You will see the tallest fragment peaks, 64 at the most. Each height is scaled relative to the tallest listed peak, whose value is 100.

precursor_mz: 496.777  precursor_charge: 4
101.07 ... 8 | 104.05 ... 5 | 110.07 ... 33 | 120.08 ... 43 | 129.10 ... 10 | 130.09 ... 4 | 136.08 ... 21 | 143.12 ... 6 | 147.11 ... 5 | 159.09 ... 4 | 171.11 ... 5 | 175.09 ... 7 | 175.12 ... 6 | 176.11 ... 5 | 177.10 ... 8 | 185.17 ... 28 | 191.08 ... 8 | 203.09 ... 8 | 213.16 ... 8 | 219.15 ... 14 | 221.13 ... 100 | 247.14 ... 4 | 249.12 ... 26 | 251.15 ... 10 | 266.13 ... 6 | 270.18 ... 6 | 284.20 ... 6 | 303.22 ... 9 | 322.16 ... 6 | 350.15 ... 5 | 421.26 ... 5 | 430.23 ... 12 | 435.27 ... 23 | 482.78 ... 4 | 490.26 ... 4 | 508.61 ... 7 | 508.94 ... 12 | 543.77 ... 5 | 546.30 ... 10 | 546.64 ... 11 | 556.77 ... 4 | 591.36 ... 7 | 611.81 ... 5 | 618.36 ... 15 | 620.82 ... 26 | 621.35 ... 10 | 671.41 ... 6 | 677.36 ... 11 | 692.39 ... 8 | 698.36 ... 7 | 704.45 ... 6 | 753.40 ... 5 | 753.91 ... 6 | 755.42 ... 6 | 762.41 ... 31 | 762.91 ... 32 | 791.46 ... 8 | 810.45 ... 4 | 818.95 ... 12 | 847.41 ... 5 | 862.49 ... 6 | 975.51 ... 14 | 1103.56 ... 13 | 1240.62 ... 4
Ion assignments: y1 = 147.11, y2 = 303.22, y5 = 618.36, y6 = 755.42, y8 = 975.51, y9 = 1103.56, y10 = 1240.62, y10^2 = 620.82, y11^2 = 677.36, y13^2 = 762.41, y13^3 = 508.61, y14^2 = 818.95, y14^3 = 546.30, b2 = 249.12, y1-H2O = 129.10, y1-NH3 = 130.09, y9-NH3^2 = 543.77, y10-H2O^2 = 611.81, y13-H2O^2 = 753.40, y14-NH3^2 = 810.45, a2 = 221.13, LG-CO internal = 143.12, LG internal = 171.11, VL-CO internal = 185.17, VL internal = 213.16, FV-CO internal = 219.15, FV internal = 247.14, LH internal = 251.15, HQ internal = 266.13, VLG internal = 270.18, LGL internal = 284.20, GLLH internal = 421.26, Q immonium = 101.07, H immonium = 110.07, F immonium = 120.08, Y immonium = 136.08, y13^3 13C = 508.94, y14^3 13C = 546.64, y13-H2O^2 13C = 753.91, y13^2 13C = 762.91
Best hit: TFVLGLLHQGYHSLDRK (high)
Mods: none; Calculated monoisotopic mass: 1983.0690 Da; Share of listed intensity explained: 77%; From protein: Ubiquitin carboxyl-terminal hydrolase 38 (USP38, Q8NB14); Organism: Homo sapiens

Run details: The specimen is from Homo sapiens. Conditions of this sample: strain: HEK293; material: cells; fraction: 13. enzyme=trypsin. Fragmentation used: HCD.